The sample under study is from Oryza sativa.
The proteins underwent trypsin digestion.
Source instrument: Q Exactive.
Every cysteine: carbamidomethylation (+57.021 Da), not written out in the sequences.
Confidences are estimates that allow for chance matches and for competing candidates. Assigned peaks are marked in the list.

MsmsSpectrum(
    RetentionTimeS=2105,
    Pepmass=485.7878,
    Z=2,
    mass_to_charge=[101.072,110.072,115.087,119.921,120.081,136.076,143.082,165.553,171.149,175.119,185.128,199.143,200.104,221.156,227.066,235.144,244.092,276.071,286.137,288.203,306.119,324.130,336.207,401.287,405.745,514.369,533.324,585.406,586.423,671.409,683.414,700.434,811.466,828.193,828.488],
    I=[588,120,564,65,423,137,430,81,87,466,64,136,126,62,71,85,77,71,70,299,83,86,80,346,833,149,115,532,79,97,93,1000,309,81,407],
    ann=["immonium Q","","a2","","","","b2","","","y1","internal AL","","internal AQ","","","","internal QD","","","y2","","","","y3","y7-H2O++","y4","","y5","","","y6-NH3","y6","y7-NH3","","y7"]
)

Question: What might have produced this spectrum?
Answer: AAQDALLLR (99%)

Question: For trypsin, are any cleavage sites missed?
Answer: None.

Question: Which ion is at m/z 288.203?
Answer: The annotation at m/z 288.203 is y2, which stands for the last 2 residues (LR), charge 1+.

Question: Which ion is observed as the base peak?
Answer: At m/z 700.434: y6, corresponding to the last 6 residues (DALLLR), charge 1+.

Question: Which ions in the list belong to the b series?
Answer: b2.